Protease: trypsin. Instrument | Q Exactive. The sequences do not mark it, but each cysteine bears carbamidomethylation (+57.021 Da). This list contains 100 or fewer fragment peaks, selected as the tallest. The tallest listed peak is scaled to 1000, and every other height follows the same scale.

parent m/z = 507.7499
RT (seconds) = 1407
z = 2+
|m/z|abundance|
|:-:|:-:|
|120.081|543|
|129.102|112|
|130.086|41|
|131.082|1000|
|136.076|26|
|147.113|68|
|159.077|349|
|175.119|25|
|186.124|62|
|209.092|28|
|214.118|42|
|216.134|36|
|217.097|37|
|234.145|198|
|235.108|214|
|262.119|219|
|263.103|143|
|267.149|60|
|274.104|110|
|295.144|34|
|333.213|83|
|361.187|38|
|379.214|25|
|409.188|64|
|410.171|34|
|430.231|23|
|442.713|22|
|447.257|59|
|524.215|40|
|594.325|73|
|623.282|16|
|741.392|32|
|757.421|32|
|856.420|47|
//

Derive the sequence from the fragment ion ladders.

The precursor is at m/z 507.7499, its charge is 2+, and its neutral mass is 1013.485 Da.

For the y series, read from the C-terminus and start from water plus a proton (19.018):
y1 147.113: +128.095 = K
y2 234.145: +87.032 = S
y3 333.213: +99.068 = V
y4 447.257: +114.044 = N
y5 594.325: +147.068 = F
y6 741.392: +147.067 = F
y7 856.420: +115.028 = D
Between the last y ion and the whole peptide (MH+): 158.07 = a gap that could be A + S, or G + T

Beginning at a proton (1.007), read the b ions from the N-terminus:
b2 159.077: +158.070 = a gap that could be A + S, or G + T
b3 274.104: +115.027 = D

Partial sequence: <158.070>DFFNVSK.

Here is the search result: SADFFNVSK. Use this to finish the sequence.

Gap 158.070 -> SA (158.069)
Peptide mass: 1013.482 Da (calculated).

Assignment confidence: 0.99
Peak assignments: 120.08 = F immonium, 129.10 = y1-H2O, 130.09 = y1-NH3, 131.08 = a2, 147.11 = y1, 159.08 = b2, 186.12 = internal-NV-CO, 214.12 = internal-NV, 216.13 = y2-H2O, 234.15 = y2, 235.11 = internal-DF-CO, 262.12 = internal-FN, 263.10 = internal-DF, 267.15 = internal-FF-CO, 274.10 = b3, 295.14 = internal-FF, 333.21 = y3, 361.19 = internal-FNV, 409.19 = internal-FFN, 410.17 = internal-DFF, 430.23 = y4-NH3, 447.26 = y4, 524.22 = internal-DFFN, 594.33 = y5, 741.39 = y6, 856.42 = y7